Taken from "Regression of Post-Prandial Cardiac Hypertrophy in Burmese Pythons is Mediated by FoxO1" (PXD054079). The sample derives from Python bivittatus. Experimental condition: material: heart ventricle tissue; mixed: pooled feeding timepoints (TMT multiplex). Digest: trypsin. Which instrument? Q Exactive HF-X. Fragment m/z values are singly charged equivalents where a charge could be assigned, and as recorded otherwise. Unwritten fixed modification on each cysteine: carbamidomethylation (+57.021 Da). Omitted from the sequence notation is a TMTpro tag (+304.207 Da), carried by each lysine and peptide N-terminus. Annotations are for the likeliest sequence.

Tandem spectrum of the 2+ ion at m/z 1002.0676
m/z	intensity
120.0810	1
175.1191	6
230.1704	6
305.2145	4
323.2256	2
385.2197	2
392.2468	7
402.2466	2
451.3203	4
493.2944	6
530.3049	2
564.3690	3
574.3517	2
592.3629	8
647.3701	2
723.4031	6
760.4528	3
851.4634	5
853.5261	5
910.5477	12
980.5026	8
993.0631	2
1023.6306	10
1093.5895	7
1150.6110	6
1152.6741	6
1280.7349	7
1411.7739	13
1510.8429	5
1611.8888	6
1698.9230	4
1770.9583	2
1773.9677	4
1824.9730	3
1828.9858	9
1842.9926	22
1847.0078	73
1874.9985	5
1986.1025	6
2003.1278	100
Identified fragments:
y1	175.1191
tag ion	305.2145
y3-NH3	385.2197
b1	392.2468
y3	402.2466
b2	493.2944
y4	530.3049
a3	564.3690
b3-H2O	574.3517
b3	592.3629
b4	723.4031
b5	851.4634
y7	853.5261
y8	910.5477
b6	980.5026
precursor-H2O++	993.0631
y9	1023.6306
b7	1093.5895
b8	1150.6110
y10	1152.6741
y11	1280.7349
y12	1411.7739
y13	1510.8429
y14	1611.8888
precursor	2003.1278
Interpretation: STVMQELGPLLQNLR (confident, 99%)
Molecular formula: C81[13C]7H152N22[15N]2O26S | Error: +0.0 ppm | Intensity explained: 62% | Bonds covered: 11 of 14 | Protein match: Plasmalemma vesicle-associated protein (PLVAP, A0A9F2R7M7) | Protein positions: 217-231 | Taxon: Python bivittatus | Neutral mass: 2002.121 Da | Residues whose order the peaks leave open: P9-L11, N13-L14